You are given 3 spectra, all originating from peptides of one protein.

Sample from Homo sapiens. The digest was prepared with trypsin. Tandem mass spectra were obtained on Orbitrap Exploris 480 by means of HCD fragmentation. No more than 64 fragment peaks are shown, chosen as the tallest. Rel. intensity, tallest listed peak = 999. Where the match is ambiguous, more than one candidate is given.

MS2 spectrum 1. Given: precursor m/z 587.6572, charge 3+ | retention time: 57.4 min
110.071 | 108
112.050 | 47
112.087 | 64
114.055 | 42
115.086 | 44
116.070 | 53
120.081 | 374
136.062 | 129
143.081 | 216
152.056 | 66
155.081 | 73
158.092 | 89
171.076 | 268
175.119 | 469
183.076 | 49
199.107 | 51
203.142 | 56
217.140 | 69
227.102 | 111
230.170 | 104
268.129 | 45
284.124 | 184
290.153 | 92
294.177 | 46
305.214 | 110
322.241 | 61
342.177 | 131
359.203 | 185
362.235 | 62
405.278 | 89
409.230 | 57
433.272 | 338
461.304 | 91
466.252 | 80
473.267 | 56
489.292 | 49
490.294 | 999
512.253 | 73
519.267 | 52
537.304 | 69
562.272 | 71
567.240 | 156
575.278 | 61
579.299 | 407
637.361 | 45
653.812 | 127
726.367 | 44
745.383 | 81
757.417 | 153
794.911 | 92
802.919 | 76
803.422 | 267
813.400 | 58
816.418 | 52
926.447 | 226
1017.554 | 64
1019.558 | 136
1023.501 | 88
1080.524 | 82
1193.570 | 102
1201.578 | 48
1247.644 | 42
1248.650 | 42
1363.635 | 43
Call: [TMTpro]-VRAENAAGISEPSR
How sure: 99%
Annotated peaks: 112.087 = immonium R-NH3, 158.092 = y1-NH3, 175.119 = y1, 305.214 = tag ion, 342.177 = y3-NH3, 359.203 = y3, 537.304 = b8²⁺, 575.278 = y5, 637.361 = b10²⁺, 745.383 = y7, 816.418 = y8, 1201.578 = y12

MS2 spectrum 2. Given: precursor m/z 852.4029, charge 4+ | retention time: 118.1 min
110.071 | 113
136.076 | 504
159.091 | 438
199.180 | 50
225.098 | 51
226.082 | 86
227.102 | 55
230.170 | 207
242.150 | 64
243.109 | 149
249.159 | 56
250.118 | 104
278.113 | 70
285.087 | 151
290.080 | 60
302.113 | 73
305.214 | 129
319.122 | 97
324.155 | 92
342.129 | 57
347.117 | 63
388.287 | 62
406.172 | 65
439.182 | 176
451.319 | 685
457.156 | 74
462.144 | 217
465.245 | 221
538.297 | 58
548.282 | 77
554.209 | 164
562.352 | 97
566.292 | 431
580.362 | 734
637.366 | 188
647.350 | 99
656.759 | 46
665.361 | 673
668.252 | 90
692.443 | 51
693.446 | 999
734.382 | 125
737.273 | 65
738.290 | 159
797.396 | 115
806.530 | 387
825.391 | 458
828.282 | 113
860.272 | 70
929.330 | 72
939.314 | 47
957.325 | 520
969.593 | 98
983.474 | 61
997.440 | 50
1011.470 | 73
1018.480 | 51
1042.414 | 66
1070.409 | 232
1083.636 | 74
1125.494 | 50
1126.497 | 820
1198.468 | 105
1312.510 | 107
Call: [TMTpro]-C[Carbamidomethyl]TVC[Carbamidomethyl]WDPPEDDGGC[Carbamidomethyl]EIQNYILEK[TMTpro]
How sure: 99%
Annotated peaks: 136.076 = immonium Y, 159.091 = immonium W, 227.102 = internal PE, 242.150 = internal IQ, 243.109 = internal QN, 250.118 = internal NY-CO, 278.113 = internal NY, 290.080 = internal C[Carbamidomethyl]E, 302.113 = internal WD, 305.214 = tag ion, 319.122 = internal C[Carbamidomethyl]W-CO, 324.155 = internal PPE, 342.129 = internal PED, 347.117 = internal C[Carbamidomethyl]W, 406.172 = internal QNY, 439.182 = internal DPPE, 451.319 = y1, 457.156 = internal PEDD, 462.144 = internal C[Carbamidomethyl]WD, 465.245 = b1, 538.297 = a2, 548.282 = b2-H2O, 554.209 = internal PPEDD, 562.352 = y2-H2O, 566.292 = b2, 580.362 = y2, 637.366 = a3, 647.350 = b3-H2O, 665.361 = b3, 693.446 = y3, 797.396 = a4, 806.530 = y4, 825.391 = b4, 969.593 = y5, 983.474 = a5, 1011.470 = b5, 1083.636 = y6, 1126.497 = b6

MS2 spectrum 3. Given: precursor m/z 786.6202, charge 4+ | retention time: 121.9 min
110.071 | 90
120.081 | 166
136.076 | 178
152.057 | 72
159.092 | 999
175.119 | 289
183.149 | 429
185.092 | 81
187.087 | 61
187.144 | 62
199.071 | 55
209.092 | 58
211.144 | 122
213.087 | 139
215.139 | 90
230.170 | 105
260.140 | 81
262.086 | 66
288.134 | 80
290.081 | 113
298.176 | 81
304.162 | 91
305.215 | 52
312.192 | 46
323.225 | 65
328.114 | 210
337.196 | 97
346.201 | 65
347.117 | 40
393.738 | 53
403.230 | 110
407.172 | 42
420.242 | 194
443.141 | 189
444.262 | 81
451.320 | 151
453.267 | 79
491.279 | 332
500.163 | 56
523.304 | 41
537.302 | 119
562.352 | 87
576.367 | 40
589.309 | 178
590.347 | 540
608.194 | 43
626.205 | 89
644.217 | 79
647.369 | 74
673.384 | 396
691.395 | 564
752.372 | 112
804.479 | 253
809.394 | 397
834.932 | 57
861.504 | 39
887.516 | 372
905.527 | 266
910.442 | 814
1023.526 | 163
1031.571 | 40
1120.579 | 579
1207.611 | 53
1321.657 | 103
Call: [TMTpro]-DAVTLTWC[Carbamidomethyl]EPDDDGGSPITGYWVER
How sure: 99%
Annotated peaks: 136.076 = immonium Y, 159.092 = immonium W, 175.119 = y1, 183.149 = internal PI-CO, 185.092 = internal SP, 187.144 = internal TL-CO, 211.144 = internal PI, 213.087 = internal PD, 215.139 = internal TL, 260.140 = internal TW-CO, 262.086 = internal C[Carbamidomethyl]E-CO, 288.134 = internal TW, 290.081 = internal C[Carbamidomethyl]E, 298.176 = internal SPI, 304.162 = y2, 305.215 = tag ion, 312.192 = internal PIT, 328.114 = internal PDD, 347.117 = internal WC[Carbamidomethyl], 403.230 = y3, 407.172 = internal GYW, 420.242 = b1, 443.141 = internal PDDD, 491.279 = b2, 500.163 = internal PDDDG, 562.352 = a3, 589.309 = y4, 590.347 = b3, 673.384 = b4-H2O, 691.395 = b4, 752.372 = y5, 804.479 = b5, 809.394 = y6, 887.516 = b6-H2O, 905.527 = b6, 910.442 = y7, 1023.526 = y8, 1120.579 = y9, 1207.611 = y10, 1321.657 = y12

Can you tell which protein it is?
Titin (TTN, Q8WZ42).